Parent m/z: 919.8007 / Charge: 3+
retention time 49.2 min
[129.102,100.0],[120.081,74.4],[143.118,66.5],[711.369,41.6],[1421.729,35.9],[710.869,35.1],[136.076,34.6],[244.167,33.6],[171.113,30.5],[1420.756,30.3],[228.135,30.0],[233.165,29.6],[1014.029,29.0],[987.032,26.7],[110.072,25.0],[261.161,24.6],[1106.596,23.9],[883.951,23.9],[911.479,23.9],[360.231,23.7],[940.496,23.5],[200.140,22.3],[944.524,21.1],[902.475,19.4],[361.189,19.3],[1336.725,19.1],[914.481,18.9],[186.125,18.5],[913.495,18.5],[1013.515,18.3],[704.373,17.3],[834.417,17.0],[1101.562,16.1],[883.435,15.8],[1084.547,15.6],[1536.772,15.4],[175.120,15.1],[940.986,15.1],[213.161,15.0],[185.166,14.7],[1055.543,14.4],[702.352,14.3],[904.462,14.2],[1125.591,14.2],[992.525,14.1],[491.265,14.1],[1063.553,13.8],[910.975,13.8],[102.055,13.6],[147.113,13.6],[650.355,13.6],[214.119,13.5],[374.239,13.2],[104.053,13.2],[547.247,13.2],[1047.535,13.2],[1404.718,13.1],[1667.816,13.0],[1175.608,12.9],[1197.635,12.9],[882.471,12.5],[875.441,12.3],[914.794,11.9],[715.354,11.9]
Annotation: 120.08 imm(F), 143.12 a(2), 711.37 y(12)++ isotope, 710.87 y(12)++, 171.11 b(2), 1420.76 y(12), 228.14 b(3), 360.23 internal-VFI, 200.14 a(3), 361.19 internal-FNV, 1013.52 y(17)++, 883.44 y(15)++, 702.35 y(12)-NH3++, 992.53 b(10), 102.06 imm(E), 650.36 y(5), 374.24 y(3), 104.05 imm(M), 715.35 b(8)-NH3
Candidate peptides:
  GIGSGFNVFIVMDPESTDKLFEKLN (fairly confident, 90%)
Modifications: none
Elemental formula: C125H193N29O39S
Theoretical neutral mass: 2756.3731 Da
Precursor error: +2.6 ppm
Precursor neutral mass: 2756.380 Da
Stretches of unproven order: G1-I2, S4-V8, F9-I10, V11-D13, P14-L20, F21-E22, K23-N25

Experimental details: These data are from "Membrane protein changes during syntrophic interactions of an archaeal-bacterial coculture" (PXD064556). The study's record names Nitratidesulfovibrio vulgaris str. Hildenborough and Methanococcus maripaludis S2. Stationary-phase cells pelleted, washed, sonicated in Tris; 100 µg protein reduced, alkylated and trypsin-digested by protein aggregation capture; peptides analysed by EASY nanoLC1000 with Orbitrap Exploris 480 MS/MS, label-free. Proteolysis: trypsin. These are HCD spectra acquired on Orbitrap Exploris 480.